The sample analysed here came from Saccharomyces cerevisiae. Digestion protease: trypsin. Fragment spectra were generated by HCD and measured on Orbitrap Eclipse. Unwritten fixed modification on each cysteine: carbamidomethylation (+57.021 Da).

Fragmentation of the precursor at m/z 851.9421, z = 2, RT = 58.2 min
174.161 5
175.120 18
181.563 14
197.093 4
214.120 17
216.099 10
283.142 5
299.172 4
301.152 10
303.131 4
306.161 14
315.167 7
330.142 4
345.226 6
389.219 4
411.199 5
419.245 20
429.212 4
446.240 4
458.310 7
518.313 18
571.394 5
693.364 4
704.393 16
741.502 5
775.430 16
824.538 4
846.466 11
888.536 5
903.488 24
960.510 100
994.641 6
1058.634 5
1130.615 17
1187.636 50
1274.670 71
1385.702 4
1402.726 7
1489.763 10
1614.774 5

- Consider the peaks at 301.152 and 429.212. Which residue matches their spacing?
  The spacing comes out at 128.060. That corresponds to glutamine (Q), residue mass 128.059.

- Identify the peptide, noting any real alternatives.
  VNSQSGK[Acetyl]GGAAWVIMR [99%]

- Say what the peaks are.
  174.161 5 unassigned
175.120 18 y1
181.563 14 unassigned
197.093 4 b2-NH3
214.120 17 b2
216.099 10 internal-SQ
283.142 5 b3-H2O
299.172 4 unassigned
301.152 10 b3
303.131 4 internal-SQS
306.161 14 y2
315.167 7 internal-SGK[Acetyl]
330.142 4 internal-NSQ
345.226 6 unassigned
389.219 4 unassigned
411.199 5 b4-H2O
419.245 20 y3
429.212 4 b4
446.240 4 unassigned
458.310 7 unassigned
518.313 18 y4
571.394 5 unassigned
693.364 4 unassigned
704.393 16 y5
741.502 5 unassigned
775.430 16 y6
824.538 4 unassigned
846.466 11 y7
888.536 5 unassigned
903.488 24 y8
960.510 100 y9
994.641 6 unassigned
1058.634 5 unassigned
1130.615 17 y10
1187.636 50 y11
1274.670 71 y12
1385.702 4 y13-NH3
1402.726 7 y13
1489.763 10 y14
1614.774 5 unassigned

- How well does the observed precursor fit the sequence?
  Computed m/z 851.9383, giving +4.4 ppm error.

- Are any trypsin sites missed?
  No site was missed.

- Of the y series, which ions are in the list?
  y1, y2, y3, y4, y5, y6, y7, y8, y9, y10, y11, y12, y13 and y14.